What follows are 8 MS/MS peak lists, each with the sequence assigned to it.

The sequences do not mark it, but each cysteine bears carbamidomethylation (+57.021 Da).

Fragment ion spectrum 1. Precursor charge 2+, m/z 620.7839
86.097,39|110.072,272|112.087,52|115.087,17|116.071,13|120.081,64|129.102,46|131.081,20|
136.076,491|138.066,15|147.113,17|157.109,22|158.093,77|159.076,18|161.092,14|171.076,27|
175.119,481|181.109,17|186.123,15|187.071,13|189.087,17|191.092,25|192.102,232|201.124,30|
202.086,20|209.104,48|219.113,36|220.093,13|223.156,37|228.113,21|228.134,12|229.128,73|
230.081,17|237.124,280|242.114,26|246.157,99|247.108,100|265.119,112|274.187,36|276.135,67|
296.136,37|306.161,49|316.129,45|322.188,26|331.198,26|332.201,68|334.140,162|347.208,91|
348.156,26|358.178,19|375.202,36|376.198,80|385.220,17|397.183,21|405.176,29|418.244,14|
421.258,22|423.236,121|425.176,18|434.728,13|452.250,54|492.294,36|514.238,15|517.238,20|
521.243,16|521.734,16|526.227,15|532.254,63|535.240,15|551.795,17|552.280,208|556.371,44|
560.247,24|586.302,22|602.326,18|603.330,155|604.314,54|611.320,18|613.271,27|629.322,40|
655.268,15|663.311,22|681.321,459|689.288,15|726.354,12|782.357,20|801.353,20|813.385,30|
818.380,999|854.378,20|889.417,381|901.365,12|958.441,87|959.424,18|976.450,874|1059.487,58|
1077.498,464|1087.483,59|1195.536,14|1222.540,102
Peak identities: H immonium (110.072) | R-NH3 immonium (112.087) | F immonium (120.081) | SA-CO internal (131.081) | Y immonium (136.076) | y1-H2O (157.109) | y1-NH3 (158.093) | SA internal (159.076) | TS-CO internal (161.092) | TS-H2O internal (171.076) | y1 (175.119) | AH-CO internal (181.109) | TS internal (189.087) | AH internal (209.104) | a2 (237.124) | b2-H2O (247.108) | b2 (265.119) | SAH internal (296.136) | y2 (322.188) | b3-H2O (334.140) | TSAH internal (397.183) | b4-H2O (405.176) | y3 (423.236) | SAHE internal (425.176) | a5 (532.254) | y4 (552.280) | b5 (560.247) | y5-H2O (663.311) | y5 (681.321) | b6 (689.288) | y6-NH3 (801.353) | y6 (818.380) | y7 (889.417) | b8-H2O (901.365) | y8-H2O (958.441) | y8-NH3 (959.424) | y8 (976.450) | y9-H2O (1059.487) | y9 (1077.498)
Candidate sequences:
#1 YTSAHEETFR: confident
Modifications: none; Calculated mass: 1239.5520 Da; Precursor error: +1.0 ppm; Matched intensity: 73%; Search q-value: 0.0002; Protein: Uncharacterized protein (SRIMR7_13465, A0ABY3Z3V8); Taxon: Streptomyces rimosus

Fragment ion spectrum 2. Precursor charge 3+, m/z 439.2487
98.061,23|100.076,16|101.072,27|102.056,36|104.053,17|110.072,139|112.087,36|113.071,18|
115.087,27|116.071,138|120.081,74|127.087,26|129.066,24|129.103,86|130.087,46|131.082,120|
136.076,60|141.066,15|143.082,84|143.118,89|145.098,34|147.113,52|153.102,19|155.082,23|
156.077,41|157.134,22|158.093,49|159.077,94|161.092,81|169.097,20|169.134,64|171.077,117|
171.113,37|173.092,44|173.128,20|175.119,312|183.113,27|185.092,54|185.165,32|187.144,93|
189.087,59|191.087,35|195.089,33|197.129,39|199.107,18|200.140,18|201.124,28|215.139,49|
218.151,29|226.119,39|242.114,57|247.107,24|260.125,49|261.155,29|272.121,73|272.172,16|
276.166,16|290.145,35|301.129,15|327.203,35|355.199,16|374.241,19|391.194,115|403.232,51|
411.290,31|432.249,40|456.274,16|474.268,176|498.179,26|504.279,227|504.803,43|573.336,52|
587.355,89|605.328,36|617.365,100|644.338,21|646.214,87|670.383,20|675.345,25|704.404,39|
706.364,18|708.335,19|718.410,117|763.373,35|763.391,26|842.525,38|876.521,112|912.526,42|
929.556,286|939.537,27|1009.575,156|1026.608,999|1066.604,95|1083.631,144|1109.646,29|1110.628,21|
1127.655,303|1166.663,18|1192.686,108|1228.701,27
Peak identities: R-NH3 immonium (112.087) | y1-NH3 (158.093) | a2 (161.092) | b2-H2O (171.077) | TP-CO internal (171.113) | y1 (175.119) | PS internal (185.092) | LT-CO internal (187.144) | b2 (189.087) | LT-H2O internal (197.129) | TP internal (199.107) | LT internal (215.139) | b3-H2O (272.121) | y2 (276.166) | y8-H2O^2 (456.274) | y9-H2O^2 (504.803) | y5 (587.355) | y7 (842.525) | y8-NH3 (912.526) | y8 (929.556) | b9 (939.537) | y9-NH3 (1009.575) | y9 (1026.608) | y10-H2O (1109.646) | y10-NH3 (1110.628) | y10 (1127.655) | y11 (1228.701)
Candidate sequences:
#1 STTPSVRPLTTR: confident
Modifications: none; Calculated mass: 1314.7256 Da; Precursor error: -1.0 ppm; Matched intensity: 45%; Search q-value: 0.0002; Protein: Heme-binding protein (SRIMR7_19460, A0ABY3Z2Z9); Taxon: Streptomyces rimosus

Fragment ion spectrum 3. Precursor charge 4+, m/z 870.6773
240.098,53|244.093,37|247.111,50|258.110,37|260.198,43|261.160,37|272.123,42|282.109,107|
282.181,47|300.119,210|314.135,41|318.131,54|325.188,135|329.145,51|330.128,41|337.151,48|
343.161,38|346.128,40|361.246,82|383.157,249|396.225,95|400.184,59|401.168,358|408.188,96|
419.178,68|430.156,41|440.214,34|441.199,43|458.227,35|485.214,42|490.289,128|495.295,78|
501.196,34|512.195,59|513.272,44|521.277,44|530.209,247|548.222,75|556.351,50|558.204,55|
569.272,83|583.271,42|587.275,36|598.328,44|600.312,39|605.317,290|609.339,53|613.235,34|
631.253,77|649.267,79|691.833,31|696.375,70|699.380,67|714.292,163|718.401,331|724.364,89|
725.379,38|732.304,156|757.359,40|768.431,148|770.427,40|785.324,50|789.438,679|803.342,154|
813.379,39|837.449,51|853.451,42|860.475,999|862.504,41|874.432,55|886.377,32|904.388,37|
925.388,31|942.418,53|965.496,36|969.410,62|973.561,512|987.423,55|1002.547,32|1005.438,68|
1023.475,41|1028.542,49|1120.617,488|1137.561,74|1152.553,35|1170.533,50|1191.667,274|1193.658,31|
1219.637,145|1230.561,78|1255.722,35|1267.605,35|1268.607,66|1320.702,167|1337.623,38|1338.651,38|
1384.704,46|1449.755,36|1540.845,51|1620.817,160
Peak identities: NE internal (244.093) | y2 (260.198) | FL internal (261.160) | b3-H2O (300.119) | b3 (318.131) | PQV internal (325.188) | VND internal (329.145) | EEA internal (330.128) | NDI internal (343.161) | DET internal (346.128) | y3 (361.246) | PQVA internal (396.225) | AVND internal (400.184) | b4-H2O (401.168) | b4 (419.178) | GNEE internal (430.156) | y4 (490.289) | PQVAV internal (495.295) | b5-H2O (530.209) | b5 (548.222) | y5 (605.317) | PQVAVN internal (609.339) | b6-H2O (631.253) | b6 (649.267) | y6 (718.401) | y13^2 (725.379) | b7-H2O (732.304) | y7 (789.438) | b8-H2O (803.342) | y8 (860.475) | b9-H2O (904.388) | y9 (973.561) | b10-H2O (1005.438) | y11 (1191.667) | b12-H2O (1230.561) | y12 (1320.702) | y13 (1449.755) | y15 (1620.817)
Candidate sequences:
#1 (+42.01)-TSSTETTATTPQVAVNDIGNEEAFLAAIDETIK: confident
Modifications: acetylation on the N-terminus; Calculated mass: 3478.6839 Da; Precursor error: -1.1 ppm; Matched intensity: 61%; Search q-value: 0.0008; Protein: S1 motif domain-containing protein (SRIMR7_31195, A0ABY3Z946); Taxon: Streptomyces rimosus

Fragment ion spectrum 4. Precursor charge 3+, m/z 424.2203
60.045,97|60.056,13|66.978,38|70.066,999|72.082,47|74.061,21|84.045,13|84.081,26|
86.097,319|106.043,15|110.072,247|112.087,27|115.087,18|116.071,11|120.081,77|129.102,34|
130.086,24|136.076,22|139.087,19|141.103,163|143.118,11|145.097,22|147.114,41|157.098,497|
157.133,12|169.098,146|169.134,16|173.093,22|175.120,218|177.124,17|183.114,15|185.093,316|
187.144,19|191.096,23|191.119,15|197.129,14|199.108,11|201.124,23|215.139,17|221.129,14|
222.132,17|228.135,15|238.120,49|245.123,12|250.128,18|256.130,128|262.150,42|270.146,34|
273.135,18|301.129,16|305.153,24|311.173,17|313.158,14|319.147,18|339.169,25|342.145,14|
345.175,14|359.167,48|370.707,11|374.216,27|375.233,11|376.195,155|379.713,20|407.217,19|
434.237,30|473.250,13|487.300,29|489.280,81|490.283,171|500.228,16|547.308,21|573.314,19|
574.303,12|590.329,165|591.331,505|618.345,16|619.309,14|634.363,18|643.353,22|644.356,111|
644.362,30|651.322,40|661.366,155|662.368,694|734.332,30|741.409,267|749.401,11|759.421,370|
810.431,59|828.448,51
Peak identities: L/I immonium (86.097) | H immonium (110.072) | R-NH3 immonium (112.087) | F immonium (120.081) | Y immonium (136.076) | y1 (175.120) | a2 (273.135) | b2 (301.129) | b6^2 (319.147) | y4 (374.216) | y5 (487.300) | b5 (500.228) | y6 (634.363) | y8 (828.448)
Candidate sequences:
#1 HYAAGHFLAAGR: probable
Modifications: none; Calculated mass: 1269.6367 Da; Precursor error: +1.9 ppm; Matched intensity: 15%; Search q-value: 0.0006; Protein: YciI-like protein (SRIMR7_06095, A0ABY3YWJ1); Taxon: Streptomyces rimosus

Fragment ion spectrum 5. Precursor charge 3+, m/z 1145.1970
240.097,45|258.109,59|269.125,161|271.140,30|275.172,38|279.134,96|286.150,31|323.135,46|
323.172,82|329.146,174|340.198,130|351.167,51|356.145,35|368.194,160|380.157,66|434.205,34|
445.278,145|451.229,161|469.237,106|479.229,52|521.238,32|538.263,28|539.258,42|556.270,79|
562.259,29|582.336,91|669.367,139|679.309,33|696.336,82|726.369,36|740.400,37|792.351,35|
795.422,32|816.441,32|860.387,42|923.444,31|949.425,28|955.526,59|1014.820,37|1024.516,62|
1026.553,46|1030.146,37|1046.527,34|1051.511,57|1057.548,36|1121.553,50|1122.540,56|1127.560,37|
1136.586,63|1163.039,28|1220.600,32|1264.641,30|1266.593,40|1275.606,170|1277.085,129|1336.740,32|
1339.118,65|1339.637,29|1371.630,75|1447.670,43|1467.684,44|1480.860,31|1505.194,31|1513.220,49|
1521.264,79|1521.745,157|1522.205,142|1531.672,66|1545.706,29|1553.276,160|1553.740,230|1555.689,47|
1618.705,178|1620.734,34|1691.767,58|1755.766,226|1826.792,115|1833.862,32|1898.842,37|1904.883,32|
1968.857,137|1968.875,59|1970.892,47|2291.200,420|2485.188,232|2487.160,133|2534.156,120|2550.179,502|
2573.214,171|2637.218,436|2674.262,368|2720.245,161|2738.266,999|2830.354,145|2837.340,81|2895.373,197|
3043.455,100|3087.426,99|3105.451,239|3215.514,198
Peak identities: EQ-H2O internal (240.097) | EQ internal (258.109) | PNG internal (269.125) | NGV internal (271.140) | y3 (275.172) | b3 (329.146) | PEE internal (356.145) | PNGV internal (368.194) | y5 (445.278) | PNGVTS internal (556.270) | y6 (582.336) | y7 (669.367) | b7-NH3 (679.309) | b7 (696.336) | y8 (816.441) | y18^2 (949.425) | y11-CH4SO (1057.548) | y11 (1121.553) | y12-H2O (1266.593) | y24^2 (1275.606) | y28^2 (1447.670) | y14 (1531.672) | y15 (1618.705) | y16-CH4SO (1691.767) | y16 (1755.766) | y17 (1826.792) | y19-CH4SO (1904.883) | y19 (1968.875) | y24 (2550.179) | y25-CH4SO (2573.214) | y25 (2637.218) | y26-CH4SO (2674.262) | y26-H2O (2720.245) | y26 (2738.266) | y28-CH4SO (2830.354) | y27 (2837.340) | y30-H2O (3087.426) | y30 (3105.451) | y31-H2O (3215.514)
Candidate sequences:
#1 AEQPNGVTSPEELIAAAHSSCYSM(+15.99)AFSHGLAGK: confident
Modifications: oxidation on M24; Calculated mass: 3432.5715 Da; Precursor error: -0.7 ppm; Matched intensity: 56%; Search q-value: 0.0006; Protein: Peroxiredoxin OsmC (osmC, A0ABY3Z6D7); Taxon: Streptomyces rimosus

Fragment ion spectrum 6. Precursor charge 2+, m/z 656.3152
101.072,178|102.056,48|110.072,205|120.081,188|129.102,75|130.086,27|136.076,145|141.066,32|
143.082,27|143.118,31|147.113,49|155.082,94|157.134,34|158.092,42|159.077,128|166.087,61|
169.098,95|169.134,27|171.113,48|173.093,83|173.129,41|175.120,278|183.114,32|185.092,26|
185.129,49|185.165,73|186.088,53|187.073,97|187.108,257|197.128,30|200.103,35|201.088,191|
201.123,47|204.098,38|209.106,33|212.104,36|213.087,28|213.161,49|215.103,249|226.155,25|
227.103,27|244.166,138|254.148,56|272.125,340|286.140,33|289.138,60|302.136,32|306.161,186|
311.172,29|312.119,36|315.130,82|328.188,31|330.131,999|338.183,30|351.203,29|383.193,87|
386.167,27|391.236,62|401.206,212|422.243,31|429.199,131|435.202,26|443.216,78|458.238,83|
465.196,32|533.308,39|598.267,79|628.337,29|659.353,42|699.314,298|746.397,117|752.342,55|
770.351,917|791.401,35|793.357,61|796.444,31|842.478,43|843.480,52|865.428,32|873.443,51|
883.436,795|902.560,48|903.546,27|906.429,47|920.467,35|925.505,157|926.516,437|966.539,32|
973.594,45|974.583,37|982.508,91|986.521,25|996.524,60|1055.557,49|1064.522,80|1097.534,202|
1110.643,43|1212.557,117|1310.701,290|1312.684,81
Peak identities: E immonium (102.056) | Y immonium (136.076) | AT-H2O internal (155.082) | IA-CO internal (157.134) | y1-NH3 (158.092) | AT internal (173.093) | y1 (175.120) | IA internal (185.129) | VI-CO internal (185.165) | a2 (187.108) | VI internal (213.161) | b2 (215.103) | a3 (302.136) | y2 (306.161) | b3-H2O (312.119) | DVI internal (328.188) | b3 (330.131) | a4 (401.206) | b4 (429.199) | y3 (435.202) | DDVI internal (443.216) | ATYE internal (465.196) | y4 (598.267) | y5 (699.314) | y6-H2O (752.342) | y6 (770.351) | y7-H2O (865.428) | y7 (883.436) | y8 (982.508) | y9 (1097.534) | y10 (1212.557)
Candidate sequences:
#1 VDDVIATYEMR: confident
Modifications: none; Calculated mass: 1310.6177 Da; Precursor error: -1.4 ppm; Matched intensity: 54%; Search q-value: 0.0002; Protein: Translation initiation factor IF-2 (infB, A0ABY3YYQ4); Taxon: Streptomyces rimosus

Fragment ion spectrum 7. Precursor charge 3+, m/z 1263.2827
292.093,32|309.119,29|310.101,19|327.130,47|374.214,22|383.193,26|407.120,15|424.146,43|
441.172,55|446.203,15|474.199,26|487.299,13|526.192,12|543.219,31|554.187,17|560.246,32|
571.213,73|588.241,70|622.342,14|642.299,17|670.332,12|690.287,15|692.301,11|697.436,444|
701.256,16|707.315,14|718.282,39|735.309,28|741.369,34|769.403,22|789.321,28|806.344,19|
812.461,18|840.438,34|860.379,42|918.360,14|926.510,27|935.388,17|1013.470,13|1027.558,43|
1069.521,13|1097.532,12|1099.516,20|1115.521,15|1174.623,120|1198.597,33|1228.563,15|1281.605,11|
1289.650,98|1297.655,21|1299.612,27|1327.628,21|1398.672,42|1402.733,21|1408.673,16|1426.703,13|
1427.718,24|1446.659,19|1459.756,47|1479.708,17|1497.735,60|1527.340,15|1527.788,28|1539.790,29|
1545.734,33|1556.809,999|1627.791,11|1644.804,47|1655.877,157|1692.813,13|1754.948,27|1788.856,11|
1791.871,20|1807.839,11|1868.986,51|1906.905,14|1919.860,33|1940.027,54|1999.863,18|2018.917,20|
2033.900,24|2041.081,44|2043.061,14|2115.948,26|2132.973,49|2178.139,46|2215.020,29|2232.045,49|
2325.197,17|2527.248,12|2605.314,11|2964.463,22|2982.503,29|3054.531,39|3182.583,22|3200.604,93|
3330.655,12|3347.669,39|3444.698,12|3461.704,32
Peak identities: b3-H2O (309.119) | b3-NH3 (310.101) | b3 (327.130) | y3 (374.214) | PGID internal (383.193) | b4-NH3 (424.146) | b4 (441.172) | PDNF internal (474.199) | y4 (487.299) | a5 (560.246) | b5-NH3 (571.213) | b5 (588.241) | PDNFFA internal (692.301) | y6 (697.436) | a6 (707.315) | b6-NH3 (718.282) | b6 (735.309) | b7-NH3 (789.321) | b7 (806.344) | y7 (812.461) | b8-NH3 (918.360) | y8 (926.510) | b8 (935.388) | y9 (1027.558) | y10 (1174.623) | y11 (1289.650) | y12 (1402.733) | y13 (1459.756) | y14-NH3 (1539.790) | y14 (1556.809) | y15 (1655.877) | y16 (1754.948) | y17 (1868.986) | b17 (1919.860) | y18 (1940.027) | b18 (2033.900) | y19 (2041.081) | b19-NH3 (2115.948) | b19 (2132.973) | y20 (2178.139) | b20-NH3 (2215.020) | b20 (2232.045) | y21 (2325.197) | y27-H2O (2964.463) | y27 (2982.503) | y29-H2O (3182.583) | y29 (3200.604) | y30-NH3 (3330.655) | y30 (3347.669) | y31-NH3 (3444.698) | y31 (3461.704)
Candidate sequences:
#1 NPDNFFAETEQVAFHTANVVPGIDFTNDPLLQAR: confident
Modifications: none; Calculated mass: 3786.8278 Da; Precursor error: -0.4 ppm; Matched intensity: 76%; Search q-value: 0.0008; Protein: Catalase (katE, A0ABY3ZCM1); Taxon: Streptomyces rimosus

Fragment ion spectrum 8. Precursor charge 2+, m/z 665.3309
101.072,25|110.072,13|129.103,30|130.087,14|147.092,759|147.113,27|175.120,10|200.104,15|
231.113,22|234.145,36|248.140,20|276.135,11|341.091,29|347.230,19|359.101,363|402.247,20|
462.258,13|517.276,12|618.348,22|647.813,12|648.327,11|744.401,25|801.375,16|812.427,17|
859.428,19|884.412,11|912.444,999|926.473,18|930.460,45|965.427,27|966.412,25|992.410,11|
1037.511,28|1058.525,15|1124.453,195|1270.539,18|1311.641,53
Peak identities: a1 (101.072) | H immonium (110.072) | y1-H2O (129.103) | y1-NH3 (130.087) | y1 (147.113) | y2 (234.145) | a2 (248.140) | b2 (276.135) | y3 (347.230) | y4 (462.258) | y6 (618.348) | y8 (812.427) | y9 (926.473) | b9-H2O (965.427) | b9-NH3 (966.412) | y10-NH3 (1037.511)
Candidate sequences:
#1 QFQNGHGVDLSK: probable
Modifications: none; Calculated mass: 1328.6473 Da; Precursor error: -0.0 ppm; Matched intensity: 11%; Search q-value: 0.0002; Protein: Chaperone protein DnaK (dnaK1, A0ABY3Z805); Taxon: Streptomyces rimosus

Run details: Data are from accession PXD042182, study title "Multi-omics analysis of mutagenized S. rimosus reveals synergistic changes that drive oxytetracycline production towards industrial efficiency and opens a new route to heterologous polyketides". Sample from Streptomyces rimosus subsp. rimosus. Peptides were generated by digestion with trypsin. What were the spectra measured on? Q Exactive HF. Fragment peaks have been charge-reduced to 1+ wherever their charge could be determined.